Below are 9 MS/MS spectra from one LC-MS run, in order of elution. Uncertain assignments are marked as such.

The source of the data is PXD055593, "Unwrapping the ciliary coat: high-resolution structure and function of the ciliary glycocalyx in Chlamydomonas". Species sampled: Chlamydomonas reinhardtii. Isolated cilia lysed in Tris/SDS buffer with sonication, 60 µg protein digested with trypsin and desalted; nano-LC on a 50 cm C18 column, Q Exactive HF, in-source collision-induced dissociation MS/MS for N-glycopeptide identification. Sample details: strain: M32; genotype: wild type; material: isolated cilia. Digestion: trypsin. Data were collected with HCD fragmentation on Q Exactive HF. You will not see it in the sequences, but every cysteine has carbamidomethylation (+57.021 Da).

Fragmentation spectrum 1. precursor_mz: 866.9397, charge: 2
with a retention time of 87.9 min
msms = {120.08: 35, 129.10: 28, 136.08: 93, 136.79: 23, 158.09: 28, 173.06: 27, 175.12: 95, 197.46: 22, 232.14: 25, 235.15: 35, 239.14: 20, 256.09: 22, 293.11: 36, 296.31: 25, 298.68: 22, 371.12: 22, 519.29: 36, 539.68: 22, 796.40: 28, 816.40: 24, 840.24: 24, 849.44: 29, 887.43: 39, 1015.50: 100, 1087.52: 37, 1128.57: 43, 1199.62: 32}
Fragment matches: y1 +R = 175.12; y9 = 816.40; y10 +A = 887.43; y12 +GA = 1015.50; y13 +L = 1128.57; y14 +A = 1199.62; y1-NH3 = 158.09; a2 = 235.15; YE internal = 293.11; immonium Y = 136.08
Ranking:
#1 VYEAAALGAAAAQGGGEAR [90%]
Error: +6.2 ppm; Intensity explained: 54%; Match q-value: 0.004; From protein: NACHT domain-containing protein (CHLRE_17g723450v5, A0A2K3CQG1); Protein positions: 1707-1725; Residues whose order the peaks leave open: V1-A5, G8-A9, A11-A18

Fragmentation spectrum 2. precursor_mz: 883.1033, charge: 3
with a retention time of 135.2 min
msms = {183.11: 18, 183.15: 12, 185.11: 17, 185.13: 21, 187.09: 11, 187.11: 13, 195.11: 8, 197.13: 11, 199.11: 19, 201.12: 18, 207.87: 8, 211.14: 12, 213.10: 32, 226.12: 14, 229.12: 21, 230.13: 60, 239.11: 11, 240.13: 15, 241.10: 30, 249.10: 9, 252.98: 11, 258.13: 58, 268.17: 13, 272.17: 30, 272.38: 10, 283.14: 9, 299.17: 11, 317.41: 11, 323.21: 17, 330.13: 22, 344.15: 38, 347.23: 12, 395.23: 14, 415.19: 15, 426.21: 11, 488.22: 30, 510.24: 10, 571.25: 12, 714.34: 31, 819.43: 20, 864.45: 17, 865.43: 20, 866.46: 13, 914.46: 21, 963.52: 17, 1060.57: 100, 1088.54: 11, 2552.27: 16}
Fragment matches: y3 +SLK = 347.23; y7 = 866.46; y8 +P = 963.52; y9 +P = 1060.57; b2 +WA = 258.13; a2 = 230.13; PPK internal = 323.21; DDV internal = 330.13; LDD internal = 344.15; PPKDFE internal = 714.34
Ranking:
#1 WALDDVVM[+15.9949]SSEVTHPPKDFESLK at M+1 [60%]

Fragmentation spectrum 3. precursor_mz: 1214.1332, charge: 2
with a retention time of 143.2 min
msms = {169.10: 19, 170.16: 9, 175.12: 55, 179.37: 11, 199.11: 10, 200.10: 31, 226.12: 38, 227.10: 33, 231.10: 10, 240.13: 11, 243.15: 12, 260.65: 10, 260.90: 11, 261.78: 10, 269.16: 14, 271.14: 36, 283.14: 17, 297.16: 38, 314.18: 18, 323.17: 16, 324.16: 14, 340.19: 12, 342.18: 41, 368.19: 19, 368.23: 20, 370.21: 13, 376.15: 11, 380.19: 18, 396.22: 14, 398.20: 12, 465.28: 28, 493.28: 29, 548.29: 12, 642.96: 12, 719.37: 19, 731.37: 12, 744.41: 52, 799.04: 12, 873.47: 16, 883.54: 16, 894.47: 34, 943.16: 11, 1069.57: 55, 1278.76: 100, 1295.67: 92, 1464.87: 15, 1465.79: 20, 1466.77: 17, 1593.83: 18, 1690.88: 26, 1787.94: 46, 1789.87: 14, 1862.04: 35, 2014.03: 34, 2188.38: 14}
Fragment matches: y1 +R = 175.12; y4 +MLE = 548.29; y6 +PV = 744.41; y9 +PVE = 1069.57; y11 +PE = 1295.67; y15 = 1593.83; y16 +P = 1690.88; y17 +P = 1787.94; y17 2+ = 894.47; y19 +PE = 2014.03; b3 +GAA = 200.10; b4 +A = 271.14; b5 +A = 342.18; a4 = 243.15; a5 = 314.18; AP internal = 169.10; PE-CO internal = 199.11; PGA internal = 226.12; PE internal = 227.10; AAP internal = 240.13; PGAG internal = 283.14; PPGA internal = 323.17; PGAGL internal = 396.22; PPGAGL internal = 493.28
Ranking:
#1 GAAAAAPEPPGAGLPEPVEPVMLER at M+1 [99%]
Intensity explained: 57%; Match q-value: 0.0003; Residues whose order the peaks leave open: G1-A3, P7-E8, G11-L14, P15-E16, P17-E19, P20-V21, M22-E24

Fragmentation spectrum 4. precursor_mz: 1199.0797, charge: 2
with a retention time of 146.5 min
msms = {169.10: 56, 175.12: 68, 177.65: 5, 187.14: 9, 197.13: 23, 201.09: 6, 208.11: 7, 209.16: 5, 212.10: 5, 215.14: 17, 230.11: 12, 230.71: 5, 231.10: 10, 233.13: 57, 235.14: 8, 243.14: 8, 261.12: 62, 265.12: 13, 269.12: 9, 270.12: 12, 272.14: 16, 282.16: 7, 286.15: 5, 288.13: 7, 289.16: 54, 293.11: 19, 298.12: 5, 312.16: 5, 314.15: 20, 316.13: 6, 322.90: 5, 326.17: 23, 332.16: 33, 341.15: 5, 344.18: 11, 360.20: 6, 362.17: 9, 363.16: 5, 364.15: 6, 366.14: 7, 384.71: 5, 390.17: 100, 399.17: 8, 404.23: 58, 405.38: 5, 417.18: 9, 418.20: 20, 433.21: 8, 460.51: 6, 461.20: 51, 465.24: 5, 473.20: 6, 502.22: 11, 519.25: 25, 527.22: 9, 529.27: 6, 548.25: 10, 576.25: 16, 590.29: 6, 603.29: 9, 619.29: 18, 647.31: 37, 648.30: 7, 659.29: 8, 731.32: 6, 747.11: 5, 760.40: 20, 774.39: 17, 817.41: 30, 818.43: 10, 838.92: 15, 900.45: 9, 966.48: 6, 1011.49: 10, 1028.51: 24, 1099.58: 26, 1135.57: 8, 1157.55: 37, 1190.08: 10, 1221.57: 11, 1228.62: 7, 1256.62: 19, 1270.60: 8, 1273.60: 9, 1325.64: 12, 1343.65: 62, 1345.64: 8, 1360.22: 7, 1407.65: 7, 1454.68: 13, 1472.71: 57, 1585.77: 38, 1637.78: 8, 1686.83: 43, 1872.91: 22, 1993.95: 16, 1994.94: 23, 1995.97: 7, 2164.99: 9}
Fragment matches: y1 +R = 175.12; y3 +TQ = 404.23; y4 +D = 519.25; y6 +QL = 760.40; y9 +PLE = 1099.58; y10 +E = 1228.62; y12 2+ +YR = 774.39; y13 2+ +E = 838.92; b2 +LT = 215.14; b3 +E = 344.18; b13 = 1637.78; b16 +QLD = 1993.95; y2-NH3 = 286.15; y4-NH3 = 502.22; y15-H2O = 1872.91; y17-H2O = 2164.99; b2-H2O = 197.13; b3-H2O = 326.17; a2 = 187.14; p-H2O 2+ = 1190.08
Ranking:
#1 LTEYVDEYREPLEQLDTQR [99%]
Error: -2.0 ppm; Intensity explained: 23%; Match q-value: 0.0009; From protein: Uncharacterized protein (CHLRE_11g467582v5, A0A2K3D7C7); Protein positions: 137-155; Residues whose order the peaks leave open: L1-T2, Y4-D6, Y8-R9, P11-E13, Q14-L15, T17-Q18

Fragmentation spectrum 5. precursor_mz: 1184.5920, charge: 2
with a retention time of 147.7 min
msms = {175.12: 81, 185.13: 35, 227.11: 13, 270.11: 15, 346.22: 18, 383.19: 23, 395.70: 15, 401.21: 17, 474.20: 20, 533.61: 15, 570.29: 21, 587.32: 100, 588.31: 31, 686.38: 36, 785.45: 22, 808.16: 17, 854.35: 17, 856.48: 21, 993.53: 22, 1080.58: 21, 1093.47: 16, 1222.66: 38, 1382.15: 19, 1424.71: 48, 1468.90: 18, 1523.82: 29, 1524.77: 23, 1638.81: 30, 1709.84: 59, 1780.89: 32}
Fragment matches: y1 +R = 175.12; y5 = 587.32; y6 +V = 686.38; y7 +V = 785.45; y8 +A = 856.48; y10 +SH = 1080.58; y12 +AA = 1222.66; y14 +SD = 1424.71; y16 +DV = 1638.81; y17 +A = 1709.84; y18 +A = 1780.89; b2 +IA = 185.13; b4 +TD = 401.21; y5-NH3 = 570.29; b4-H2O = 383.19
Ranking:
#1 IATDWAADVSDAASHAVVPLSDR at M+1 [99%]
Intensity explained: 67%; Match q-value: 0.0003; From protein: Radial spoke protein 10 (CHLRE_16g690450v5, A0A2K3CU78); Protein positions: 647-669; Residues whose order the peaks leave open: I1-A2, T3-D4, D8-V9, S10-D11, S14-H15, P19-D22

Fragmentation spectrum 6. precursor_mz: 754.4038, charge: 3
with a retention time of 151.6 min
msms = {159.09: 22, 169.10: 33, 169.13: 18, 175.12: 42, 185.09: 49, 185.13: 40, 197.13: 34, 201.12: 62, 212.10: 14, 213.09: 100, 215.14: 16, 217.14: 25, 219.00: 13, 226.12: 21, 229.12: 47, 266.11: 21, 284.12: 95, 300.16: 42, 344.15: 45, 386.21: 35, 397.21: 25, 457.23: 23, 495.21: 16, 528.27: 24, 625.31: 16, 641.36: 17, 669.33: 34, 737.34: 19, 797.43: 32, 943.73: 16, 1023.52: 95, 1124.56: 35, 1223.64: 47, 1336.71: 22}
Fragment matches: y1 +R = 175.12; y4 +GPG = 386.21; y7 +GPE = 669.33; y8 +K = 797.43; y10 +PE = 1023.52; y11 +T = 1124.56; y12 +V = 1223.64; y13 +L = 1336.71; b2 +DP = 213.09; b3 +A = 284.12; b4 +L = 397.21; b6 +DL = 625.31; b3-H2O = 266.11; a2 = 185.09; PA internal = 169.10; AL internal = 185.13; VT internal = 201.12; GPG internal = 212.10; LD internal = 229.12; ALD internal = 300.16; DLD internal = 344.15; LDLD internal = 457.23
Ranking:
#1 DPALDLDLALVTPEKGPEGPGR at M+1 [99%]
Intensity explained: 80%; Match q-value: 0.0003; From protein: Calpain catalytic domain-containing protein (CHLRE_10g448850v5, A0A2K3DB06); Protein positions: 663-684; Residues whose order the peaks leave open: D1-P2, D5-L6, D7-A9, P13-E14, G16-E18, G19-G21

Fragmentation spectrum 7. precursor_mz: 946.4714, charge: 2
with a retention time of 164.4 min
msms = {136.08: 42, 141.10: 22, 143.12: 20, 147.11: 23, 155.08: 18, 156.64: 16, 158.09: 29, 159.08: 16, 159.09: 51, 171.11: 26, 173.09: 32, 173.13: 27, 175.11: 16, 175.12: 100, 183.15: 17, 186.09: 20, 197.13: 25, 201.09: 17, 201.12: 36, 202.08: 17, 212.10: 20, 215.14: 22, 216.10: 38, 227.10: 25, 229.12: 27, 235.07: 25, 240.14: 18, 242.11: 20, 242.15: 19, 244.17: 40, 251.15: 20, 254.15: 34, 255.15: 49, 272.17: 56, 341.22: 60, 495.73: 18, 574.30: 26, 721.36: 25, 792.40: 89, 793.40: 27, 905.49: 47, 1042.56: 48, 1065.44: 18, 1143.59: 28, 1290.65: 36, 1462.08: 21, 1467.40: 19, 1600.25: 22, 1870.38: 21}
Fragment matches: y1 +R = 175.12; y2 +P = 272.17; y5 +SNT = 574.30; y6 +F = 721.36; y7 +A = 792.40; y8 +L = 905.49; y9 +H = 1042.56; y10 +T = 1143.59; y11 +F = 1290.65; b2 +AS = 159.08; y1-NH3 = 158.09; y2-NH3 = 255.15; b3-H2O = 254.15; a3 = 244.17; SI-CO internal = 173.13; SI internal = 201.12; SN internal = 202.08; SQ internal = 216.10; ID internal = 229.12; HL internal = 251.15
Ranking:
#1 ASIDSQFTHLAFSNTPR [99%]
Error: +3.1 ppm; Intensity explained: 53%; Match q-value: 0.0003; From protein: Peroxiredoxin (CHLRE_02g114600v5, A8I2V3); Protein positions: 72-88; Residues whose order the peaks leave open: A1-S2, I3-Q6, S13-T15

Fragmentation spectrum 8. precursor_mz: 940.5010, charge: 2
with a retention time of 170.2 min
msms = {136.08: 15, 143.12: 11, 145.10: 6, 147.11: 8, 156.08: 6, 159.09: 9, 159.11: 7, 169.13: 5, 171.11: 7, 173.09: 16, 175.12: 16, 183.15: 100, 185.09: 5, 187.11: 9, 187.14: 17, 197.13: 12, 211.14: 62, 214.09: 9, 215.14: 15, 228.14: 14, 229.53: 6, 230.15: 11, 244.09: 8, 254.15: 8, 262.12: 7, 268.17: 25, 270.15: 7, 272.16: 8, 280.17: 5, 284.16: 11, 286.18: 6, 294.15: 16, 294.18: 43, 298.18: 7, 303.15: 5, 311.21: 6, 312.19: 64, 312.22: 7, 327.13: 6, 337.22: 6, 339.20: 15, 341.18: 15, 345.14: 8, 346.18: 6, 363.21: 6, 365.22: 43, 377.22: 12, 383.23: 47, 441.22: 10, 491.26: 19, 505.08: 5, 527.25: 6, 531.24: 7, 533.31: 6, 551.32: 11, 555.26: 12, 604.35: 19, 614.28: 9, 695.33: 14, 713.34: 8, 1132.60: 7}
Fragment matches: y1 +K = 147.11; y2 +M[+15.9949] = 294.15; y3 +F = 441.22; y4 +N = 555.26; b2 +PL = 211.14; b3 +T = 312.19; b4 +A = 383.23; y2-CH4SO = 230.15; y3-CH4SO = 377.22; y4-CH4SO = 491.26; y5-CH4SO = 604.35; b3-H2O = 294.18; b4-H2O = 365.22; b6-H2O = 551.32; a2 = 183.15; AV-CO internal = 143.12; TA-CO internal = 145.10; VS-CO internal = 159.11; AV internal = 171.11; TA internal = 173.09; VS internal = 187.11; LT-CO internal = 187.14; LT-H2O internal = 197.13; LT internal = 215.14; VQ internal = 228.14; QD internal = 244.09; NF internal = 262.12; LTA-H2O internal = 268.17; LTA internal = 286.18
Ranking:
#1 PLTAVSVQDTTVLNFM[+15.9949]K [90%]
Error: +6.0 ppm; Intensity explained: 71%; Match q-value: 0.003; From protein: Flagellar associated protein (CHLRE_02g081050v5, A0A2K3E0J7); Protein positions: 118-134; Residues whose order the peaks leave open: P1-L2, V5-L13

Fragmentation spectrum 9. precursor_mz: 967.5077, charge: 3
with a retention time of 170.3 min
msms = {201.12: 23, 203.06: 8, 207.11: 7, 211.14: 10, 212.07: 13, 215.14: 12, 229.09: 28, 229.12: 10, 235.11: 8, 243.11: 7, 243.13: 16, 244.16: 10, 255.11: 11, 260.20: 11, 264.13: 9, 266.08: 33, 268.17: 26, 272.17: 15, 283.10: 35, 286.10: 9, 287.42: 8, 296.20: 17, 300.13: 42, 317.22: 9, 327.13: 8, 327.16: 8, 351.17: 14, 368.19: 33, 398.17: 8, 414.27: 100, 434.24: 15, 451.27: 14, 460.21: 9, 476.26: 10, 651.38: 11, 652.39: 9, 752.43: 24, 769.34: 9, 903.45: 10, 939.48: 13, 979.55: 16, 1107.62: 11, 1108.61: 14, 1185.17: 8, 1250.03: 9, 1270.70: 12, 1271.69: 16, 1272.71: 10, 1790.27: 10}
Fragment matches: y3 +YLR = 451.27; y5 +TV = 651.38; y6 +T = 752.43; y8 +NL = 979.55; y9 +Q = 1107.62; b2 +LS = 201.12; y3-NH3 = 434.24; b3-H2O = 296.20; b11-H2O = 1108.61
Ranking:
#1 LSLASDNQLALESDTAYQNLTTVYLR at M+1 [80%]
#2 LSLASDN[+0.9840]QLALESDTAYQNLTTVYLR [5%]
The 1 Da shift has two readings: isotope or deamidation.
From protein: Tetratricopeptide repeat protein 29 (p44, A9ZPM1); Protein positions: 202-227